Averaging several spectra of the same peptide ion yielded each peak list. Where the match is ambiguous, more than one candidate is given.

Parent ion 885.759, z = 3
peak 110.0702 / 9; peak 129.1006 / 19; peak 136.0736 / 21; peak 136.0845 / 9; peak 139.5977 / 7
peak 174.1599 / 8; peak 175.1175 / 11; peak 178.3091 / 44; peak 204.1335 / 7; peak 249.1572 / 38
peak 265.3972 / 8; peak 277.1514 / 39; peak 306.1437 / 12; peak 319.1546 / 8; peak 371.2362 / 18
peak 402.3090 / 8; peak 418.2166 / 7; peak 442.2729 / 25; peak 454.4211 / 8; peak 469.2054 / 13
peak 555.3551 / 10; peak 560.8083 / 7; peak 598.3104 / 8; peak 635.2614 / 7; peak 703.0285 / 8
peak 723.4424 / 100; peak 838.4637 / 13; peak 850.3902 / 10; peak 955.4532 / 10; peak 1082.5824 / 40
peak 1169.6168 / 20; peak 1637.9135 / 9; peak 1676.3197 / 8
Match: IYIQNVDHC[Trioxidation]NTHSPFDPAIAPVR [strong, 90%]
Modified residues: trioxidation on C9 | Elemental formula: C116H175N33O37S | Calculated mass: 2654.2547 Da | Cleavages seen: 9 of 22 | Taxon: Escherichia coli | Residues the ladder does not order: I1-Y2, I3-H12, P14-F15, P17-A18, P21-V22
Interpreted peaks: 723.4424 = y7, 1082.5824 = y10, 277.1514 = b2, 249.1572 = a2, 442.2729 = y4, 136.0736 = imm Y, 1169.6168 = y11, 371.2362 = y3, 838.4637 = y8, 175.1175 = y1, 555.3551 = y5, 110.0702 = imm H

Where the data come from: This one is from Escherichia coli. Peptides were fragmented with HCD.